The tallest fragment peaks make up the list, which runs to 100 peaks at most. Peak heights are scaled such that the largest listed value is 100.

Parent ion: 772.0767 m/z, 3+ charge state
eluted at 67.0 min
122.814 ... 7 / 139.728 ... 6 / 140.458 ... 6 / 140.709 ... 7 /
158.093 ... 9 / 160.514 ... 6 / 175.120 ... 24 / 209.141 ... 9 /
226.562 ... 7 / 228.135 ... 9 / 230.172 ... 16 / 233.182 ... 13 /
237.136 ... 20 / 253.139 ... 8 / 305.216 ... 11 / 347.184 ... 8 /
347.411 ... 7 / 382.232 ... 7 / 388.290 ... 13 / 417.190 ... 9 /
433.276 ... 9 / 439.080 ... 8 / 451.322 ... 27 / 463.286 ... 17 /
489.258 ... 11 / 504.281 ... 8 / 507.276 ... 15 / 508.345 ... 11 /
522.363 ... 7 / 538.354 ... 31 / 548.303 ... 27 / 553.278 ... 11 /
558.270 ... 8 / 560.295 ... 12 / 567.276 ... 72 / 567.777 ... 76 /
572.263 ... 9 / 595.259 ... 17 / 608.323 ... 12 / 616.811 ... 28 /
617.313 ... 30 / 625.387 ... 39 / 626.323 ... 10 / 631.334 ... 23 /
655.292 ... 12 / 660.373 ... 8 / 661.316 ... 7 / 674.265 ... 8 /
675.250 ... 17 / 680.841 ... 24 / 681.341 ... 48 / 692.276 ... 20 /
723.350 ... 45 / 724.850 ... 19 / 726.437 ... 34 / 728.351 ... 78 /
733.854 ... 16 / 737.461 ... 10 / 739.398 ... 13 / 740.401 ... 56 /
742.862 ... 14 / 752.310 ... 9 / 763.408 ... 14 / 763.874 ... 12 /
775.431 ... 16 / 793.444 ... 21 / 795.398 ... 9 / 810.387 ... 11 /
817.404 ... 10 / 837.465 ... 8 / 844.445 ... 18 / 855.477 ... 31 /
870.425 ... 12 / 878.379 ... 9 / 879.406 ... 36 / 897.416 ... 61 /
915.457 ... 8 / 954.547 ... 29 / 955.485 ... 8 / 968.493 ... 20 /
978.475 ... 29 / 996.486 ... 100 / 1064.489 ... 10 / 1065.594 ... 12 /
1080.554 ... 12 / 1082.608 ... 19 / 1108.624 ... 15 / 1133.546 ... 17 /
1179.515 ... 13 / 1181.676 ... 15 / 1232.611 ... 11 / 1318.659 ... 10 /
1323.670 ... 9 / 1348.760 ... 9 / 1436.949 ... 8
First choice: [TMTpro]-SDTDSSVHVQVETSSK[TMTpro]
Reliability: 99%
PTMs: a TMTpro tag on the N-terminus and a TMTpro tag on K16 | Monoisotopic mass: 2313.1945 Da | Share of listed intensity explained: 49% | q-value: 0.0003 | Stretches of unproven order: S1-D2
Peak annotations:
VH-CO internal: 209.141
VQ internal: 228.135
VH internal: 237.136
cleaved tag: 305.216
y1: 451.322
b2: 507.276
y2: 538.354
b8-H2O 2+: 558.270
b8 2+: 567.276
b8 2+ isotope: 567.777
b3: 608.323
b9 2+: 616.811
b9 2+ isotope: 617.313
y3: 625.387
b10 2+: 680.841
b4: 723.350
y4: 726.437
b5: 810.387
y5-H2O: 837.465
y5: 855.477
b6-H2O: 879.406
b6: 897.416
y6: 954.547
a7: 968.493
b7-H2O: 978.475
b7: 996.486
y7: 1082.608
b8: 1133.546
y8: 1181.676
b9: 1232.611

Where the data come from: Organism(s): Mus musculus. Recorded for this sample: run type: fraction series; material: hippocampus; fraction: 27. Proteolytic enzyme: trypsin. Acquisition: HCD on Orbitrap Exploris 480.